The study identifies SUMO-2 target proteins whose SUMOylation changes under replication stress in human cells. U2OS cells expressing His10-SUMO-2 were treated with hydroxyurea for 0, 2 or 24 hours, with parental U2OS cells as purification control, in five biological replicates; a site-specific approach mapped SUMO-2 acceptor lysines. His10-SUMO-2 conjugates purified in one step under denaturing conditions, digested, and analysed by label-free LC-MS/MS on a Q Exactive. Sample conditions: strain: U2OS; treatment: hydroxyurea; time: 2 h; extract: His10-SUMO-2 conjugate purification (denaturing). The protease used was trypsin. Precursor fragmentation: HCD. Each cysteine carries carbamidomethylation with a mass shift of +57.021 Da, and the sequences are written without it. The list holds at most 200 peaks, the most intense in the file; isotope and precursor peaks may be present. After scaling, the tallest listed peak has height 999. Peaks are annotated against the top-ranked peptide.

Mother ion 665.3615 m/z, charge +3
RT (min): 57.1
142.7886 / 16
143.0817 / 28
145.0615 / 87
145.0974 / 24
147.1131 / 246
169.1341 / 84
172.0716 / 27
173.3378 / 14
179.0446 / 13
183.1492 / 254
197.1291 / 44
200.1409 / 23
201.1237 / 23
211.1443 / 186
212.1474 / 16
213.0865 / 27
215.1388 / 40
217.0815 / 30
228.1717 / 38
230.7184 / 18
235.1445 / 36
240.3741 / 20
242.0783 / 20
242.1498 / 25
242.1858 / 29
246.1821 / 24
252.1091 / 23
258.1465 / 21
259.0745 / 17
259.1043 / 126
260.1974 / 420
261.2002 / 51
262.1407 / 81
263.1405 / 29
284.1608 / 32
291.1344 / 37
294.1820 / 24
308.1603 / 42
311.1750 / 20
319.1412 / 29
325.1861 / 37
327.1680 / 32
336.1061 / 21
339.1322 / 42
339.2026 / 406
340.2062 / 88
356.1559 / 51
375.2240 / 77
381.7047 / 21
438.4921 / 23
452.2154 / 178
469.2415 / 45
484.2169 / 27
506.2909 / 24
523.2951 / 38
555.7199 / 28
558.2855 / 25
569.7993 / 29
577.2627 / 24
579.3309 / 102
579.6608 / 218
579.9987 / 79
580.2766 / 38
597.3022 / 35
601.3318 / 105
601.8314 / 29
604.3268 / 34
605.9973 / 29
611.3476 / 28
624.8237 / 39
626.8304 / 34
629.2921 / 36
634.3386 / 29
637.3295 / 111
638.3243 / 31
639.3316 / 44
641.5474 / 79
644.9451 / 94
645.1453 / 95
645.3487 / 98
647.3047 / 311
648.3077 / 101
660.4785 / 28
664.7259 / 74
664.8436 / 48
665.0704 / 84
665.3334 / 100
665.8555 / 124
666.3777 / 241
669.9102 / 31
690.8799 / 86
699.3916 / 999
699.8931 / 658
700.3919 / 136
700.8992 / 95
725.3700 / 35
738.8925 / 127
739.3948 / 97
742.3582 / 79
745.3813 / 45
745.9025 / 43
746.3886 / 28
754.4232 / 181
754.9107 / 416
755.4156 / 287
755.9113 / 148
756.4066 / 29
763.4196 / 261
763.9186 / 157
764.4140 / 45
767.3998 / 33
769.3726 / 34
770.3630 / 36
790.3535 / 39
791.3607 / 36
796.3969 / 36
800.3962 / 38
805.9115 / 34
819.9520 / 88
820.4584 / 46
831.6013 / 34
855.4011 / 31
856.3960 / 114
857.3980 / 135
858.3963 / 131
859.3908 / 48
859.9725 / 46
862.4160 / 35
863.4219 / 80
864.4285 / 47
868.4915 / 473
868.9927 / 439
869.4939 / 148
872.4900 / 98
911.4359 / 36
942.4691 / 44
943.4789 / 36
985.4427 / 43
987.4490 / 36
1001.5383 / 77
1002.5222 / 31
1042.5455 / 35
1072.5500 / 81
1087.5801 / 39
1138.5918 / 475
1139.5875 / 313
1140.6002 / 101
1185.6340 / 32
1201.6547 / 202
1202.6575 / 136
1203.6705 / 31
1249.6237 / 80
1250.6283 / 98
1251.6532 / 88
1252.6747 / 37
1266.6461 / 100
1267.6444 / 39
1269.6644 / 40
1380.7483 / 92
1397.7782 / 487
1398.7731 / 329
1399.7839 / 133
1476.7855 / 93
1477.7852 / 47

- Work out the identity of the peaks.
  145.06: b2, 147.11: y1, 169.13: int PV-CO, 172.07: int GN, 183.15: int PL-CO, 197.13: int PV, 201.12: int SI, 211.14: int PL, 212.15: int PL iso1, 242.08: b3-NH3, 242.15: int LQ, 242.19: y2-H2O, 259.10: b3, 260.20: y2, 261.20: y2 iso1, 284.16: int PVS, 325.19: int NPL, 339.13: b4-NH3, 339.20: int PLQ, 340.21: int PLQ iso1, 356.16: b4, 375.22: y3, 452.22: b5-NH3, 469.24: b5, 579.33: y15+++, 580.28: b6-NH3, 597.30: b6, 601.33: y10++, 601.83: y10++ iso1, 690.88: y12-NH3++, 699.39: y12++, 699.89: y12++ iso1, 700.39: y12++ iso2, 700.90: y12++ iso3, 745.38: b14-NH3++, 754.42: y13-H2O++, 754.91: y13-NH3++, 755.42: y13-NH3++ iso1, 755.91: y13-NH3++ iso2, 756.41: y13-NH3++ iso3, 763.42: y13++, 763.92: y13++ iso1, 764.41: y13++ iso2, 859.97: y15-NH3++, 863.42: b9-NH3, 864.43: b9-NH3 iso1, 868.49: y15++, 868.99: y15++ iso1, 869.49: y15++ iso2, 872.49: y7, 1001.54: y8, 1201.65: y10, 1202.66: y10 iso1, 1203.67: y10 iso2, 1380.75: y12-NH3, 1397.78: y12, 1398.77: y12 iso1, 1399.78: y12 iso2

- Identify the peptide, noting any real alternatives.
  #1 SGNPLQPVSIENRNLDLK: secure